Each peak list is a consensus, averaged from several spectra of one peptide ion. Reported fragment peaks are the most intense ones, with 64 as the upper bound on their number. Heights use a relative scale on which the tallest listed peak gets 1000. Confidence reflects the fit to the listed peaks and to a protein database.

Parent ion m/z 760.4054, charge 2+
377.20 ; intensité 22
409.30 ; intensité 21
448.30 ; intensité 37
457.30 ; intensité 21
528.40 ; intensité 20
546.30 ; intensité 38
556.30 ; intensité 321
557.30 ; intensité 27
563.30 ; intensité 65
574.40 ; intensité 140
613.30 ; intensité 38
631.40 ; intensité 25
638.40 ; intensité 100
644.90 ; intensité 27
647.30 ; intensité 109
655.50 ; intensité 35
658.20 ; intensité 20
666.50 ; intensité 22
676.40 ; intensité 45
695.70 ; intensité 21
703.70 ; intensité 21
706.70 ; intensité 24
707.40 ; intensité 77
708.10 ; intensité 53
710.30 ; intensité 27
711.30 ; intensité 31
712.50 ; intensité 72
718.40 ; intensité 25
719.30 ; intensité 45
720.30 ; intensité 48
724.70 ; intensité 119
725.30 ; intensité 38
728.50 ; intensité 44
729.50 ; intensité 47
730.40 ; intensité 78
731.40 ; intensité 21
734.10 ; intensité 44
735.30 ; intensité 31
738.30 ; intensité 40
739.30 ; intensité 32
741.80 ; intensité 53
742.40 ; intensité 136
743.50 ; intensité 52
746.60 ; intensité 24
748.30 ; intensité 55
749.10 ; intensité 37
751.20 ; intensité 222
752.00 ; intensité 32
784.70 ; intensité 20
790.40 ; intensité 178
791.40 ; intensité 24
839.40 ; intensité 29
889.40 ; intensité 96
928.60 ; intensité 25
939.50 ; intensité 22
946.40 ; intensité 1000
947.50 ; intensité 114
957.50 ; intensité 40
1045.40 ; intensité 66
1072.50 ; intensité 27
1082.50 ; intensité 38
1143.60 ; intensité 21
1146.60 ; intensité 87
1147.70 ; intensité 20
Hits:
1) LLM[Oxidation]TVGVNIDATEK, 0.99
Modified residues: oxidation on M3
Formula: C65H114N16O23S
Theoretical neutral mass: 1518.7963 Da
Matched intensity: 66%
Order not fixed by the main ion series: T4-V5, T12-K14
Ions assigned:
m/z 377.20: y3 +TEK
m/z 448.30: y4 +A
m/z 563.30: y5 +D
m/z 676.40: y6 +I
m/z 790.40: y7 +N
m/z 889.40: y8 +V
m/z 946.40: y9 +G
m/z 1146.60: y11 +TV
m/z 647.30: y12++ +M[Oxidation]
m/z 574.40: b5
m/z 631.40: b6 +G
m/z 730.40: b7 +V
m/z 957.50: b9 +NI
m/z 1072.50: b10 +D
m/z 1143.60: b11 +A
m/z 638.40: y12-H2O++
m/z 457.30: b4-H2O
m/z 556.30: b5-H2O
m/z 613.30: b6-H2O
m/z 712.50: b7-H2O
m/z 939.50: b9-H2O
m/z 751.20: precursor-H2O++
m/z 557.30: b5-H2O isotope
m/z 731.40: b7 isotope
m/z 791.40: y7 isotope
m/z 947.50: y9 isotope
m/z 1147.70: y11 isotope

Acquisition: The sample material stems from Schizosaccharomyces pombe. Spectra were acquired by CID fragmentation. Expect fragment mass errors of up to 0.5 m/z.